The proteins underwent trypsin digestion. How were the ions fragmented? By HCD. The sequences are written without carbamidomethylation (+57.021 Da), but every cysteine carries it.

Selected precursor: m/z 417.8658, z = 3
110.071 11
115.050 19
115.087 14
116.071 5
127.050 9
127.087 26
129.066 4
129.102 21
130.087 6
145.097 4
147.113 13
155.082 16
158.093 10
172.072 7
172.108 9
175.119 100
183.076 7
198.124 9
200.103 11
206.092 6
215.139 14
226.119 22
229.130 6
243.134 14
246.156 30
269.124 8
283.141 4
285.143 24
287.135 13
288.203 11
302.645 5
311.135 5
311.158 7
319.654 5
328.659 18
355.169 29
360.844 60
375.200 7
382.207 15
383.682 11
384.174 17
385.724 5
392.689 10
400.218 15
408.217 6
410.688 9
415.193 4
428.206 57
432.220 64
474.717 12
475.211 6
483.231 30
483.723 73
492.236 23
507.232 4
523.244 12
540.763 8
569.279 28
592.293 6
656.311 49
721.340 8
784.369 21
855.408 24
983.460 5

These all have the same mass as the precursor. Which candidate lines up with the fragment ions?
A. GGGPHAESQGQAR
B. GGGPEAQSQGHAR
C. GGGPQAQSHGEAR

The peptide is GGGPQAQSHGEAR (C).

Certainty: 99%
Fragment assignments:
y1 175.12
y9-17^2+ 483.72
y4 432.22
y10^3+ 360.84
y8^2+ 428.21
y6 656.31
y2 246.16
y9-18^2+ 483.23
y5 569.28
internal GP-28 127.09
y8 855.41
y5^2+ 285.14
y9^2+ 492.24
internal PQ 226.12
y7 784.37
b2 115.05
y6^2+ 328.66
y7-17^2+ 384.17
internal GP 155.08
internal AQS 287.14
y7-18^2+ 383.68
internal QA 200.10
immonium H 110.07
y7^2+ 392.69
y1-17 158.09
internal QA-28 172.11
internal PQ-28 198.12
b9^2+ 410.69
b4 269.12
y10^2+ 540.76
b3 172.07
y3 375.20
y2-17 229.13
y9 983.46
y6-18^2+ 319.65
internal GPQ 283.14
y4-17 415.19